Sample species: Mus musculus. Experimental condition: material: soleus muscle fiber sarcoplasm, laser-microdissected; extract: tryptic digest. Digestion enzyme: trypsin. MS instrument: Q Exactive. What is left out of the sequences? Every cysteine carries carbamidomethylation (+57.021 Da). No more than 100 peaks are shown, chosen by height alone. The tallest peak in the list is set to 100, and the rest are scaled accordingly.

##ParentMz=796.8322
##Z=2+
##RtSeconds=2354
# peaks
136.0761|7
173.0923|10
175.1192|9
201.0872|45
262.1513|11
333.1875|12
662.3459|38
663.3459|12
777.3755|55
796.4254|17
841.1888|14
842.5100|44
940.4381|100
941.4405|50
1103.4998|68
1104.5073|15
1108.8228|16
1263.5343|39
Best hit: AEECYYDETVASR
Certainty: 99%
Competing matches: none
Precursor mass error: +2.4 ppm; Explained intensity: 84%; Bond coverage: 9 of 12; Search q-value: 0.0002; Source protein: Laminin subunit alpha-2 (Lama2, Q60675); Protein positions: 346-358; Measured neutral mass: 1591.650 Da
What each peak is: immonium Y at 136.0761, a2 at 173.0923, y1 at 175.1192, b2 at 201.0872, y2 at 262.1513, y3 at 333.1875, y6 at 662.3459, y6+i at 663.3459, y7 at 777.3755, y8 at 940.4381, y8+i at 941.4405, y9 at 1103.4998, y9+i at 1104.5073, y10 at 1263.5343